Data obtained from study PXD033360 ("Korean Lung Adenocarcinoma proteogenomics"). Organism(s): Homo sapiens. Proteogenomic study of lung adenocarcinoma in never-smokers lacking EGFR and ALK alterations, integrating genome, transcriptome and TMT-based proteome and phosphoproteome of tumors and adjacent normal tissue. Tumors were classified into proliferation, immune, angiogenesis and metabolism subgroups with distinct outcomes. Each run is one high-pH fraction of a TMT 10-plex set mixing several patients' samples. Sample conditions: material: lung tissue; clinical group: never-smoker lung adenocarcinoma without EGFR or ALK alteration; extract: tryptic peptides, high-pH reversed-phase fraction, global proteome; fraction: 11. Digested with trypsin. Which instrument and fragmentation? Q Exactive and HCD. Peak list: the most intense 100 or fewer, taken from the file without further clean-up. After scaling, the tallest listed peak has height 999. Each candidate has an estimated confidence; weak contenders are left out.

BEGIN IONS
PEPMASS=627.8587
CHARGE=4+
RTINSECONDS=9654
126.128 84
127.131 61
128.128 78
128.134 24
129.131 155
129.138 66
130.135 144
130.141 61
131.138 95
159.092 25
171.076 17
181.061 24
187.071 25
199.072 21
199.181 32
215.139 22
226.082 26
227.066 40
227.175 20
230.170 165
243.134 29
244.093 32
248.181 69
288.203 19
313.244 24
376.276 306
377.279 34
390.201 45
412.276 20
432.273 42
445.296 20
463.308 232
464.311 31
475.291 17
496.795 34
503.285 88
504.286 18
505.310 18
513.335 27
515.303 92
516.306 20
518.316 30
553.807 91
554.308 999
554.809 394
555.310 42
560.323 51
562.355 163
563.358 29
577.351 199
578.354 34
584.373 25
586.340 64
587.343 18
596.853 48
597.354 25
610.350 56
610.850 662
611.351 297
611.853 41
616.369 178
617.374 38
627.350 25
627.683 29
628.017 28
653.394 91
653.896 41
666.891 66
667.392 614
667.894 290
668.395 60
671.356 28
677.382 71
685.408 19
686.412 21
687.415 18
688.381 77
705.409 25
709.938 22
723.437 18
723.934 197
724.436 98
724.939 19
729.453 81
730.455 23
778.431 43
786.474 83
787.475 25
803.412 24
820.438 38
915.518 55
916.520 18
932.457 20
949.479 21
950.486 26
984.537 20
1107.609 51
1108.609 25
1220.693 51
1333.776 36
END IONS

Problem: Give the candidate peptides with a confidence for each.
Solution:
1. [TMT6plex]-K[TMT6plex]FEEDLLLLEDQNSK[TMT6plex], 0.99

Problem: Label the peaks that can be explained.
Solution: 126.128 reporter ion, 127.131 reporter ion, 128.128 reporter ion, 128.134 reporter ion, 129.131 reporter ion, 129.138 reporter ion, 130.135 reporter ion, 130.141 reporter ion, 131.138 reporter ion, 199.181 int(LL-CO), 215.139 int(LE-CO), 227.175 int(LL), 230.170 tag ion, 243.134 int(LE), 244.093 int(DQ), 376.276 y1, 377.279 y1 isotope, 432.273 b3++, 445.296 y2-H2O, 463.308 y2, 464.311 y2 isotope, 496.795 b4++, 554.308 b5++, 554.809 b5++ isotope, 555.310 b5++ 2nd isotope, 560.323 y3-NH3, 577.351 y3, 578.354 y3 isotope, 610.850 b6++, 611.351 b6++ isotope, 611.853 b6++ 2nd isotope, 667.392 b7++, 667.894 b7++ isotope, 668.395 b7++ 2nd isotope, 688.381 y4-NH3, 705.409 y4, 723.934 b8++, 724.436 b8++ isotope, 724.939 b8++ 2nd isotope, 803.412 y5-NH3, 820.438 y5, 932.457 y6-NH3, 949.479 y6, 1107.609 b5, 1108.609 b5 isotope, 1220.693 b6, 1333.776 b7

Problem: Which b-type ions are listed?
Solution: b3, b4, b5, b6, b7 and b8.

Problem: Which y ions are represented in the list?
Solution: y1, y2, y3, y4, y5 and y6.